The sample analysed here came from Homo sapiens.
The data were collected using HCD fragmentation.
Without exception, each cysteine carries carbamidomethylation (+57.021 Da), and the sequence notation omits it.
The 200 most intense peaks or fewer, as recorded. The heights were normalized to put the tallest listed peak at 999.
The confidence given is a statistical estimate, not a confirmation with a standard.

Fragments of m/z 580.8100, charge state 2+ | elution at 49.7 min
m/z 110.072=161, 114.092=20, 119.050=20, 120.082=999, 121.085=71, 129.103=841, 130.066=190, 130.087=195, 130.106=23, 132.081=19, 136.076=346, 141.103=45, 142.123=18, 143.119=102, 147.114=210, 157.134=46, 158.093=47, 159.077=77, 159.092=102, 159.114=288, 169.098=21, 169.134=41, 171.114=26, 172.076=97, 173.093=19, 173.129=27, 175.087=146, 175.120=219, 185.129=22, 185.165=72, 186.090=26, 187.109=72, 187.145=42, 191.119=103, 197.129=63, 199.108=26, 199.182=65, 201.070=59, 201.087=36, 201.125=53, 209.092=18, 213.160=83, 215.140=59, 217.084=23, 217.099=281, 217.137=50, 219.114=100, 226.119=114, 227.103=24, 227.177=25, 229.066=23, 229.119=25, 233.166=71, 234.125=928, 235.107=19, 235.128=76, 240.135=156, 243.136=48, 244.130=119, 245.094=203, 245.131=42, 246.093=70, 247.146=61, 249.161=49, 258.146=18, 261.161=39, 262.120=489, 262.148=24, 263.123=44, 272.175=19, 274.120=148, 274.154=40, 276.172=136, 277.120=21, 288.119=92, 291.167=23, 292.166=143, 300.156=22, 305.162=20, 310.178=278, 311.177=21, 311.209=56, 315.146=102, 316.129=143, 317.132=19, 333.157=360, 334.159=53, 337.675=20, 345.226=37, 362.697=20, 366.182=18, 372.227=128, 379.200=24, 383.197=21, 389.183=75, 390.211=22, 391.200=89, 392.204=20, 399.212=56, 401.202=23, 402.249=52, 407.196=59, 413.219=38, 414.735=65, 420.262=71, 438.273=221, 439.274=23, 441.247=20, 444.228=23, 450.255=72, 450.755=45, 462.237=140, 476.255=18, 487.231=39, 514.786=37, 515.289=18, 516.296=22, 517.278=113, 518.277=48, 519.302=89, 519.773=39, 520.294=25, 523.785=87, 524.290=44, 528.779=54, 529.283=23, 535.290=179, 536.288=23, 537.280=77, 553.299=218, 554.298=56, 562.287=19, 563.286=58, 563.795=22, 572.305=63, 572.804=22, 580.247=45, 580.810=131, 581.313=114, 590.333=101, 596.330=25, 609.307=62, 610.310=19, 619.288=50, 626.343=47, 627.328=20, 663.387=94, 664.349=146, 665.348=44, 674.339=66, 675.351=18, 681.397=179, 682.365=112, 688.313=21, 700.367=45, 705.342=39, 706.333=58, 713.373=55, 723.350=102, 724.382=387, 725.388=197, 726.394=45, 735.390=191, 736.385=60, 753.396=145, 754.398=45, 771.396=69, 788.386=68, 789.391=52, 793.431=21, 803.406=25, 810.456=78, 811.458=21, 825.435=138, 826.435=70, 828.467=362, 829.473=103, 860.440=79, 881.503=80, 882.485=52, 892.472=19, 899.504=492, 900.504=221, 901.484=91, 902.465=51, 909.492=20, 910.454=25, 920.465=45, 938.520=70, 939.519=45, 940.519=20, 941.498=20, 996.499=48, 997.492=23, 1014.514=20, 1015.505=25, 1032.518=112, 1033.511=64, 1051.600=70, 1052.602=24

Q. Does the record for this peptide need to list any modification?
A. No.

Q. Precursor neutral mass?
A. The value is 1159.605 Da, the product of (m/z − 1.00728) and 2.

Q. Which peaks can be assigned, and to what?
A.
y1 +K 147.114
y2 +Y 310.178
y3 +K 438.273
y4 +D 553.299
y5 +K 681.397
y6 +F 828.467
y6^2 414.735
y7 +A 899.504
y7^2 450.255
y8^2 +F 523.785
b2 +NF 262.120
b3 +A 333.157
b6 +FKD 723.350
b8 +KY 1014.514
y1-H2O 129.103
y1-NH3 130.087
y2-H2O 292.166
y3-H2O 420.262
y4-H2O 535.290
y5-H2O 663.387
y6-H2O 810.456
y7-NH3 882.485
y7-H2O^2 441.247
y8-H2O^2 514.786
b2-NH3 245.094
b3-H2O 315.146
b3-NH3 316.129
b6-H2O 705.342
b8-H2O 996.499
a2 234.125
a3 305.162
precursor^2 580.810
int FA-CO 191.119
int FA 219.114
int KD 244.130
int FK 276.172
int FAF 366.182
int KDK 372.227
int FKD 391.200
int DKY 407.196
int AFKD 462.237
immonium F 120.082
immonium Y 136.076
immonium F+i 121.085
y1-H2O+i 130.106
a2+i 235.128
int KD+i 245.131
b2+i 263.123
b3-NH3+i 317.132
b3+i 334.159
int FKD+i 392.204
y3+i 439.274
y7^2+i 450.755
y8-H2O^2+i 515.289
y8^2+i 524.290
y4+i 554.298
precursor^2+i 581.313
y6-H2O+i 811.458
y6+i 829.473
y7+i 900.504

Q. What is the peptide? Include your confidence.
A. NFAFKDKYK 0.99

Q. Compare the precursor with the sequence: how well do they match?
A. Theory gives m/z 580.8086; the error is then +2.5 ppm.

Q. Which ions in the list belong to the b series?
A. b2, b3, b6 and b8.

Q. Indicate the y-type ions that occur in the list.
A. y1, y2, y3, y4, y5, y6, y7 and y8.